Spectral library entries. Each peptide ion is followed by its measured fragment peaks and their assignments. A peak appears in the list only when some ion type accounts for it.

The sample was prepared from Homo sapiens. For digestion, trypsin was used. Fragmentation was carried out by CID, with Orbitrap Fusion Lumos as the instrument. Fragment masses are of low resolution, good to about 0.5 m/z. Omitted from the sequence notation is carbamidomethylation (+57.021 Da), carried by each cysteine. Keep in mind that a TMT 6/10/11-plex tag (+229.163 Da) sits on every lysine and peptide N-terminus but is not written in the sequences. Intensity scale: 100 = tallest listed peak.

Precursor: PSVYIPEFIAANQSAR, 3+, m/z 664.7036
246.1	17	y2
333.2	20	y3
415.9	7	y8²⁺
443.4	6	y4-H2O
461.2	9	y4
489.4	8	y9²⁺
558.2	18	y5-NH3
559.3	6	y5-NH3 iso1
575.3	38	y5
576.3	11	y5 iso1
582.0	82	b8²⁺
602.5	74	y11²⁺
629.4	15	y6-NH3 or b9-H2O²⁺
638.6	100	b9²⁺
646.3	49	y6
647.3	21	y6 iso1
674.1	60	b10²⁺
676.3	9	b4
700.4	10	b11-H2O²⁺ or y7-NH3
709.6	55	b11²⁺
717.4	52	y7
718.4	18	y7 iso1
789.4	79	b5
790.4	35	b5 iso1
830.6	55	b13²⁺
874.2	66	b14²⁺
909.7	7	b15²⁺
1015.6	16	b7
1016.6	8	b7 iso1
1162.7	14	b8
1163.7	10	b8 iso1
1203.6	6	y11
Probability: 99%